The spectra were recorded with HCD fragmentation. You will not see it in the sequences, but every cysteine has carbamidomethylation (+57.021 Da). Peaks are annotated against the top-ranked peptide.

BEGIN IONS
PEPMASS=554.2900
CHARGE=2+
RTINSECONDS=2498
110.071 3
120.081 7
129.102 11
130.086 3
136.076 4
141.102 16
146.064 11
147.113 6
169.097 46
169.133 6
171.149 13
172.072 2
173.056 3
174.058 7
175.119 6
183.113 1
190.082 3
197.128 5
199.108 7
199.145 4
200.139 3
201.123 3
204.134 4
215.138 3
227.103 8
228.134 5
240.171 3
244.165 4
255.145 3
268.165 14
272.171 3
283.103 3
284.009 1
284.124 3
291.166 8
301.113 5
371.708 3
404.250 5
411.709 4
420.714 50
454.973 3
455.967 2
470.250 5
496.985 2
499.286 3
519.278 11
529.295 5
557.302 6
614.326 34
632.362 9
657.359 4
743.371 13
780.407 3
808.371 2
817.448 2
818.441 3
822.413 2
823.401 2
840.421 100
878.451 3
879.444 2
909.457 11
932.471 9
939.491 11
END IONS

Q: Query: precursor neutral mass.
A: From (m/z − 1.00728) × 2 we get 1106.565 Da.

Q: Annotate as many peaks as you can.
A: 175.119 y1 +R; 272.171 y2 +P; 557.302 y5 +PTS; 614.326 y6 +G; 743.371 y7 +E; 840.421 y8 +P; 420.714 y8++; 939.491 y9 +V; 470.250 y9++; 169.097 b2 +AP; 268.165 b3 +V; 255.145 y2-NH3; 822.413 y8-H2O; 823.401 y8-NH3; 411.709 y8-H2O++; 141.102 a2; 240.171 a3; 169.133 internal PV-CO; 197.128 internal PV; 199.108 internal PT; 227.103 internal PE; 284.124 internal PEG

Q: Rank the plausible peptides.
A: APVPEGPTSPR
Posterior probability: 90%
Could also be: nothing close

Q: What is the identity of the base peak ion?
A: The ion y8 gives the peak at m/z 840.421; it corresponds to the last 8 residues (PEGPTSPR), charge 1+.